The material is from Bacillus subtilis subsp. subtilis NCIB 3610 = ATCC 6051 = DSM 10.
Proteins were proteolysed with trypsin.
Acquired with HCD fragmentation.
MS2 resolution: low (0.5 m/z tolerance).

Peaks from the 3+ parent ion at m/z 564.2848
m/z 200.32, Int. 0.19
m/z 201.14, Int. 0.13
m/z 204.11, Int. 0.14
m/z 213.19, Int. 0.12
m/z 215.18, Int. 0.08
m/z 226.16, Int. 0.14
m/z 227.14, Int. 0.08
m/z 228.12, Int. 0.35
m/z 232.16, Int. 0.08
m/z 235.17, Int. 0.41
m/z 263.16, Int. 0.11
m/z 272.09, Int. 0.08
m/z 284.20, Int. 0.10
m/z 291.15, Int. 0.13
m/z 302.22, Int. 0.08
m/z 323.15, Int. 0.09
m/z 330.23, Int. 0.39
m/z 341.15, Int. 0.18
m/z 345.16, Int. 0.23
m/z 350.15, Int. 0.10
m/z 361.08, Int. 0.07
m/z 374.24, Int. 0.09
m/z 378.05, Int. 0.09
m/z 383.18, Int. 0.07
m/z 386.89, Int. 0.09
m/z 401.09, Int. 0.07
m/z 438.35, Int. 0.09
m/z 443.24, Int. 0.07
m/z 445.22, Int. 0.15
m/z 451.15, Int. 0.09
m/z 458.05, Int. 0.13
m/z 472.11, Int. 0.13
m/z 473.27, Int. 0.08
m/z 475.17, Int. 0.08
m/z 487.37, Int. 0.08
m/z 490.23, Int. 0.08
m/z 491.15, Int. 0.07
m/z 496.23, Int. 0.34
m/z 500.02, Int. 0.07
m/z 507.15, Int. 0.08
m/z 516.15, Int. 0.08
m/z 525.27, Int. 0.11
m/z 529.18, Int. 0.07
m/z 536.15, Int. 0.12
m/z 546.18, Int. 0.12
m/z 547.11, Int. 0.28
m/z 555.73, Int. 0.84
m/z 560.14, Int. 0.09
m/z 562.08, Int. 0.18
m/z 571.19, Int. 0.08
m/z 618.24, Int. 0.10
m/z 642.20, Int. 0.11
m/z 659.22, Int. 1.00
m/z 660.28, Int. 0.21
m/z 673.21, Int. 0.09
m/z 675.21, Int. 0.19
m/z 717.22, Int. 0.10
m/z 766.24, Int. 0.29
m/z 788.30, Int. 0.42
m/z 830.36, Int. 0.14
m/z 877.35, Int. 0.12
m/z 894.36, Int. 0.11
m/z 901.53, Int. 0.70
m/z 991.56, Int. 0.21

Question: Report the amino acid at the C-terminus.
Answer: It is arginine (R).

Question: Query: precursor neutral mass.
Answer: The expression (m/z − 1.00728) × 3 evaluates to 1689.833 Da.

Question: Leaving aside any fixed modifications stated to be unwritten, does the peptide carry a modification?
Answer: None.

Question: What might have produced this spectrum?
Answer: TVAFAVSDGALPSNEGR
Assignment confidence: almost certain

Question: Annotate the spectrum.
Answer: y2-NH3 = 215.18, y2 = 232.16, b3 = 272.09, y6^2 = 330.23, y3 = 361.08, b4-H2O = 401.09, y9^2 or b10-H2O^2 = 451.15, b5-H2O = 472.11, y4 = 475.17, b5 = 490.23, y5 = 562.08, b6-H2O = 571.19, y6-NH3 = 642.20, y6 = 659.22, y6 M+1 = 660.28, b9-H2O = 830.36

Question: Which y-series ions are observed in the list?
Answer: y2, y3, y4, y5 and y6.

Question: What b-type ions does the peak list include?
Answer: b3 and b5.